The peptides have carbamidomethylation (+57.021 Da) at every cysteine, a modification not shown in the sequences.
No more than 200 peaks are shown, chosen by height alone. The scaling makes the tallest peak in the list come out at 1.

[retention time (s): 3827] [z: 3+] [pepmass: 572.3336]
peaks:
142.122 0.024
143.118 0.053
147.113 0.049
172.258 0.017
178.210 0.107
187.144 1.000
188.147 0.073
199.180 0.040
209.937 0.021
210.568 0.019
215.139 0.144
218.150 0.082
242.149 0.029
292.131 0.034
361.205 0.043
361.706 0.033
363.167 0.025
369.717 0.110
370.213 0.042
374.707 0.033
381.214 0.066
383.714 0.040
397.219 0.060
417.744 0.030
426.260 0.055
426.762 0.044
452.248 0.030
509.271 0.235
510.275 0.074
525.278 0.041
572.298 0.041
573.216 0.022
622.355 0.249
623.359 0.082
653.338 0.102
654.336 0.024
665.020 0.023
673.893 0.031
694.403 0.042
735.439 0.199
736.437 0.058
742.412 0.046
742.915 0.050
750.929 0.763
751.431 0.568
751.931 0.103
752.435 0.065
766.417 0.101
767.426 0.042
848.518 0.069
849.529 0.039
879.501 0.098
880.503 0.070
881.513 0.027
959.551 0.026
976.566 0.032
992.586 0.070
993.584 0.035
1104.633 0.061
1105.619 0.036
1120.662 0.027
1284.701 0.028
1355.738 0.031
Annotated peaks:
147.113  y1
218.150  y2
381.214  y3
452.248  y4
509.271  y5
622.355  y6
735.439  y7
848.518  y8
1104.633  y10
673.893  y11^2
750.929  y13^2
215.139  b2
959.551  y9-NH3
742.412  y13-NH3^2
361.205  b6-H2O^2
187.144  a2
242.149  internal-QL
292.131  internal-GAY
363.167  internal-GAYA
397.219  internal-PGK[GG]
525.278  internal-PGK[GG]Q
653.338  internal-PGK[GG]QQ
766.417  internal-PGK[GG]QQL
188.147  a2+i
361.706  b6-H2O^2+i
510.275  y5+i
623.359  y6+i
654.336  internal-PGK[GG]QQ+i
736.437  y7+i
742.915  y13-NH3^2+i
751.431  y13^2+i
751.931  y13^2+2i
752.435  y13^2+3i
767.426  internal-PGK[GG]QQL+i
What it could be: {"TIPGK[GG]QQLLIGAYAK": 0.99}
Mods: a diglycine remnant of ubiquitin on K5
Mass error: +0.7 ppm
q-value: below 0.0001
Organism: Homo sapiens
Observed mass: 1713.979 Da

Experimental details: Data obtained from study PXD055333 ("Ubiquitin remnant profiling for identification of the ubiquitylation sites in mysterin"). organism=Homo sapiens. Cleavage enzyme: trypsin. How were the spectra acquired? On Orbitrap Fusion Lumos, using HCD.